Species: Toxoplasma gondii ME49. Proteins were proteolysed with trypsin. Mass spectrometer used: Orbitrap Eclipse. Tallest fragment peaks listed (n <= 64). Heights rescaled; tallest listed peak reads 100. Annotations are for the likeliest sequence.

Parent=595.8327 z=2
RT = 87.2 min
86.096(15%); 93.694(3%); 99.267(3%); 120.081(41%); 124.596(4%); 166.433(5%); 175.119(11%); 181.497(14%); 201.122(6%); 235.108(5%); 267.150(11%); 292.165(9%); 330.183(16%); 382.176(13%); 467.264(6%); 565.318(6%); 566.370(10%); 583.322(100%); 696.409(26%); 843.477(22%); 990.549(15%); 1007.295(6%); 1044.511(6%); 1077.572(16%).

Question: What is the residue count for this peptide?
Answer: Number of residues: 10.

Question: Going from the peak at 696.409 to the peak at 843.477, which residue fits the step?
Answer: Gap of 147.068 observed, consistent with residue mass 147.068 for phenylalanine (F).

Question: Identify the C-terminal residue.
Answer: Arginine, R.

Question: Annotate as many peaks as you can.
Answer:
* 175.119 = y_1
* 583.322 = y_5
* 292.165 = y_5^2
* 696.409 = y_6
* 843.477 = y_7
* 990.549 = y_8
* 1077.572 = y_9
* 201.122 = b_2
* 565.318 = y_5-H2O
* 330.183 = b_3-H2O
* 235.108 = SF internal
* 382.176 = SFF internal
* 86.096 = L/I immonium
* 120.081 = F immonium

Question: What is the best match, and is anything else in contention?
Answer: ISFFLPPVDR (0.99)

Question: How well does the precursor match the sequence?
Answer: m/z (calc) = 595.8320; error = +1.1 ppm.

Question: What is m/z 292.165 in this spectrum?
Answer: What appears at m/z 292.165 is y_5^2, namely the last 5 residues (PPVDR), charge 2+.